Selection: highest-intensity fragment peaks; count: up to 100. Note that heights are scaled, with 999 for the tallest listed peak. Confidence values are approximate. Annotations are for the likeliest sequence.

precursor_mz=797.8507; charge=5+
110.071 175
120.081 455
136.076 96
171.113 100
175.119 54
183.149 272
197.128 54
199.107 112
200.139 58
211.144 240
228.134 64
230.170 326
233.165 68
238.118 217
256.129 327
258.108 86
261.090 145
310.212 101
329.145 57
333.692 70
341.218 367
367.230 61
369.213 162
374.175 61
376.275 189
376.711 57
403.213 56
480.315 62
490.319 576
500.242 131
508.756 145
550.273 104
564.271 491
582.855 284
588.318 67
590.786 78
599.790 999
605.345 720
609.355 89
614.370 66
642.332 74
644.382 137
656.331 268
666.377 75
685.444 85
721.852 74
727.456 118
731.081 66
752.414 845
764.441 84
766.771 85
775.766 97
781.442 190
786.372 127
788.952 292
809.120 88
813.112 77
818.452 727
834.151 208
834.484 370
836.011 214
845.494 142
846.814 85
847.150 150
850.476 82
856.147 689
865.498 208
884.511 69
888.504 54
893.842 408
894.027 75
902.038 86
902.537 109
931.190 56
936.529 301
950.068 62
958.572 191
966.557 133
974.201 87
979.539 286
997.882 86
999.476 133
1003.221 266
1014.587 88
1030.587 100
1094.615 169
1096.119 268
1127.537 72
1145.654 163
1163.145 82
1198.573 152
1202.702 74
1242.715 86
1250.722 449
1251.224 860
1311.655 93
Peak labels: 376.275 is y1, 490.319 is y2, 605.345 is y3, 752.414 is y4, 376.711 is y4^2, 865.498 is y5, 644.382 is b4, 582.855 is b6^2, 788.952 is b10^2, 845.494 is b11^2, 902.038 is b12^2, 966.557 is b13^2, 1030.587 is b14^2, 1094.615 is b15^2, 1163.145 is b16^2, 775.766 is b16^3, 818.452 is b17^3, 856.147 is b18^3, 893.842 is b19^3, 936.529 is b20^3, 979.539 is b21^3, 1003.221 is b22^3, 588.318 is y3-NH3, 666.377 is b8-NH3^2, 258.108 is int EQ, 329.145 is int QEA, 110.071 is H immonium, 120.081 is F immonium, 136.076 is Y immonium, 230.170 is intact tag, 902.537 is b12^2 M+1
Candidate: (+229.16)-SIVDYK(+229.16)PSLDLLEQQHQLIQEALIFDNK(+229.16)
Probability: 0.99
PTMs: a TMT 6/10/11-plex tag on the N-terminus, a TMT 6/10/11-plex tag on K6 and a TMT 6/10/11-plex tag on K28; Mass error: -0.2 ppm; Matched intensity: 44%; Bond coverage: 20 of 27; Species: Mus musculus; Measured neutral mass: 3984.217 Da
Probable second peptide in the scan: (+229.16)-HLEGMSDQAIMELNLPTGIPIVYELDQNLK(+229.16)PTK(+229.16)PMR, 6+, precursor 797.44. Ions: 175.119 is y1, 403.213 is y3, 480.315 is b2, 609.355 is b3, 958.572 is y6, 999.476 is b7, 1127.537 is b8, 1198.573 is b9, 1311.655 is b10

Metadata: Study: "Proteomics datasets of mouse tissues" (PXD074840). Origin (species): Mus musculus. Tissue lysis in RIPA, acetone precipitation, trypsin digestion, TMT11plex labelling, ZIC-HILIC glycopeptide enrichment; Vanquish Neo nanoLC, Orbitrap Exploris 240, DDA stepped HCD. Recorded for this sample: strain: C57BL/6N; sex: male and female mixed in TMT set. Proteins were subjected to digestion with trypsin. Fragmentation: HCD; instrument: Orbitrap Exploris 240.